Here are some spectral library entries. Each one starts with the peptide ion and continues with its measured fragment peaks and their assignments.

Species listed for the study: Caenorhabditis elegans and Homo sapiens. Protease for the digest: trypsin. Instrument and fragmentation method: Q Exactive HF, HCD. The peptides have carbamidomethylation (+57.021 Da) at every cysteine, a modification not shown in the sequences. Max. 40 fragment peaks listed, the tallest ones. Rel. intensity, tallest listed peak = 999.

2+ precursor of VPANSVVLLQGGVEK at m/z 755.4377
	129.10	170 = y1-H2O
	130.09	132 = y1-NH3
	136.08	195
	141.10	315 = internal-PA-CO
	147.11	317 = y1
	169.10	501 = internal-PA
	169.13	518 = a2
	197.13	561 = b2
	231.10	127
	258.14	179 = y2-H2O
	268.17	194 = b3
	276.16	216 = y2
	283.14	663 = internal-PAN
	301.15	120 = internal-NSV
	337.19	153
	352.16	261
	370.17	355 = internal-PANS
	382.21	196 = b4
	424.22	176
	432.25	181 = y4
	441.25	124 = a5
	451.23	379 = b5-H2O
	452.22	136 = b5-NH3
	469.24	335 = b5
	489.27	469 = y5
	550.30	134 = b6-H2O
	551.28	167 = b6-NH3
	568.31	333 = b6
	600.30	186 = y6-NH3
	617.32	317 = y6
	697.39	151 = y14-NH3^2
	705.90	197 = y14^2
	730.41	583 = y7
	746.92	121 = prec-NH3^2
	843.49	666 = y8
	942.56	999 = y9
	1041.63	340 = y10
	1128.66	350 = y11
	1242.71	385 = y12
	1313.75	395 = y13
Certainty: 99%

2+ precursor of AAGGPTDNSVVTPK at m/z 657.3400
	110.07	75
	115.09	317 = a2
	127.09	85 = internal-GP-CO
	129.10	186 = y1-H2O
	130.09	80 = y1-NH3
	136.08	67
	138.05	62
	143.08	289 = b2
	147.11	228 = y1
	155.08	178 = internal-GP
	171.11	147 = internal-PT-CO
	175.12	104
	186.09	116 = internal-AGG
	199.11	127 = internal-PT
	200.10	88 = b3
	210.05	71
	212.10	88 = internal-GGP
	226.15	123 = y2-H2O
	229.13	93
	244.17	999 = y2
	257.13	139 = b4
	299.17	62
	301.19	61
	314.14	63 = internal-PTD
	345.21	519 = y3
	399.23	74
	428.18	77 = internal-PTDN
	444.28	97 = y4
	520.28	115 = y10-H2O^2
	529.28	521 = y10^2
	542.34	78
	577.29	58 = y12-H2O^2
	596.26	66
	630.38	107 = y6
	639.32	71
	744.43	153 = y7
	859.45	217 = y8
	960.50	196 = y9
	1057.56	196 = y10
	1171.59	107 = y12
Certainty: 99%

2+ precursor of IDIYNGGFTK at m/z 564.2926
	84.05	74
	84.08	106 = immonium K-NH3
	86.10	999 = immonium L/I
	101.07	73
	102.06	85
	110.07	184
	120.08	176 = immonium F
	129.10	154 = y1-H2O
	130.09	106 = y1-NH3
	136.08	217 = immonium Y
	147.11	127 = y1
	159.09	40
	169.10	39
	173.13	56
	175.12	83
	180.06	76
	183.11	55
	185.16	38
	187.11	54
	197.09	80
	197.13	53
	201.12	143 = a2
	204.13	75
	226.12	65
	229.12	139 = b2
	243.09	178
	248.16	54 = y2
	249.16	50
	325.19	39
	356.18	47
	507.76	46
	509.27	67 = y5
	514.26	54
	623.32	85 = y6
	642.32	52
	743.37	62
	771.37	145
	786.38	122 = y7
	899.46	52 = y8
	1014.50	58 = y9
Certainty: 99%

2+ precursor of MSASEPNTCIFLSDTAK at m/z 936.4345
	129.10	301 = y1-H2O
	130.09	109 = y1-NH3
	136.08	248
	147.11	276 = y1
	159.08	179 = internal-SA
	175.12	278
	187.11	119
	191.08	148 = a2
	199.07	227 = internal-SE-H2O
	201.07	284 = b2-H2O
	201.12	147 = y2-NH3
	210.04	123
	210.07	120
	212.10	239 = internal-PN
	217.08	145 = internal-SE
	219.08	259 = b2
	228.10	134
	272.11	456 = b3-H2O
	288.12	118 = internal-ASE
	290.12	232 = b3
	313.15	153 = internal-PNT
	319.20	186 = y3
	357.14	190
	359.14	232 = b4-H2O
	434.22	112 = y4
	473.19	138
	521.25	428 = y5
	586.27	168 = internal-PNTCI
	634.34	193 = y6
	674.83	129 = y12-H2O^2
	675.33	141 = y12-NH3^2
	683.84	151 = y12^2
	684.33	171 = y12^2 isotope
	733.34	106 = internal-PNTCIF
	781.41	416 = y7
	894.50	221 = y8
	1054.51	166 = y9
	1155.57	168 = y10
	1269.62	118 = y11
	1366.67	999 = y12
Certainty: 99%